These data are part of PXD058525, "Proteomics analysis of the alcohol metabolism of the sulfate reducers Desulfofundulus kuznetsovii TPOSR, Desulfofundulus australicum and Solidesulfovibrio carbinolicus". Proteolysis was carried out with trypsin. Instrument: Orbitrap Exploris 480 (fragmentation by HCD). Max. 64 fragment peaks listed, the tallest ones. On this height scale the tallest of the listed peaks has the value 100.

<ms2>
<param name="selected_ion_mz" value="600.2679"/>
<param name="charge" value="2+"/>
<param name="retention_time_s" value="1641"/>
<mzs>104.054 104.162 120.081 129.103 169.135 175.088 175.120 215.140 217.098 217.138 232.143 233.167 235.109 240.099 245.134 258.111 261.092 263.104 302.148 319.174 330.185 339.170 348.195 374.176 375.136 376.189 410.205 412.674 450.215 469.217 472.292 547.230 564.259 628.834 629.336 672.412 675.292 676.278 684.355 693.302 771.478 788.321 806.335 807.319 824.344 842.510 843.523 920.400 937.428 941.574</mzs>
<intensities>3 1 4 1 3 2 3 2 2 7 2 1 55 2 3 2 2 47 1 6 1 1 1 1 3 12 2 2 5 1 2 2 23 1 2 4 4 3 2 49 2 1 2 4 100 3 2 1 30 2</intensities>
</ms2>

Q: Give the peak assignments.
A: imm M 104.054; imm F 120.081; y1 175.120; internal-IM-CO 217.138; y2 232.143; a2 235.109; internal-IM 245.134; internal-ME 261.092; b2 263.104; y3-NH3 302.148; y3 319.174; a3 348.195; internal-IME 374.176; internal-MEN 375.136; b3 376.189; y7²⁺ 412.674; y4 450.215; y8²⁺ 469.217; y5-NH3 547.230; y5 564.259; y6-H2O 675.292; y6-NH3 676.278; y6 693.302; y7-H2O 806.335; y7-NH3 807.319; y7 824.344; y8-NH3 920.400; y8 937.428

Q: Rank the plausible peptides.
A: DFIMENMSGR
Estimated probability: 0.99

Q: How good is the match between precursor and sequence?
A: The computed m/z is 600.2628; the error is therefore +8.5 ppm.

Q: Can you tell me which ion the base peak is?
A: m/z 824.344 corresponds to y7, i.e. the last 7 residues (MENMSGR), charge 1+.

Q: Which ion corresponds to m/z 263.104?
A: At m/z 263.104: b2, corresponding to the first 2 residues (DF), charge 1+.